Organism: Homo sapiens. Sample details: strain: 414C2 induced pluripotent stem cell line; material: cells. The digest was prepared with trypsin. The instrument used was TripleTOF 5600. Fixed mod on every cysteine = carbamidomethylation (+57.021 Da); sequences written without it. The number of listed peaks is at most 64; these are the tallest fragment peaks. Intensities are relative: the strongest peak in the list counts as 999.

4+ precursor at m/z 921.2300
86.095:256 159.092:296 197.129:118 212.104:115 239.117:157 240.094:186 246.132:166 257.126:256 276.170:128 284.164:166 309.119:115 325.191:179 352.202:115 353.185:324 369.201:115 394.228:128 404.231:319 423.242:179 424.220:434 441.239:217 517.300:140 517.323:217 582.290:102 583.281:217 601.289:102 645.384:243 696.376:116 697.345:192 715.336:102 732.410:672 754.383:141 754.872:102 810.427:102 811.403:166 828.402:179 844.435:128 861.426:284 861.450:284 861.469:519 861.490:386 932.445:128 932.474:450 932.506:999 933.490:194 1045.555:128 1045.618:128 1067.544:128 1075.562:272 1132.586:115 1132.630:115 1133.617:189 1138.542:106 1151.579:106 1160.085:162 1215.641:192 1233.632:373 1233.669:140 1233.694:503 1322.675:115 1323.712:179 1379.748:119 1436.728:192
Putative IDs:
* QQIACIGGPPNICLDRLENWITSLAESQLQTR (good, 90%)
Theoretical neutral mass: 3680.8403 Da
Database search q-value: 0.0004
Measured neutral mass: 3680.891 Da
Order taken from the database: I3-A4, C5-G8, P9-I21, S27-Q28, T31-R32
Fragment matches: {"732.410": "y6", "932.474": "y8", "424.220": "b4-NH3", "1233.632": "y11", "353.185": "b3-NH3", "404.231": "y3", "159.092": "imm(W)", "861.450": "y7", "257.126": "b2", "86.095": "imm(L/I)", "441.239": "b4", "1215.641": "y11-H2O", "697.345": "b6-NH3", "240.094": "b2-NH3", "423.242": "b4-H2O", "828.402": "b8", "239.117": "b2-H2O", "517.300": "y4", "276.170": "y2", "1045.555": "y9", "212.104": "internal PN", "352.202": "b3-H2O", "1132.586": "y10"}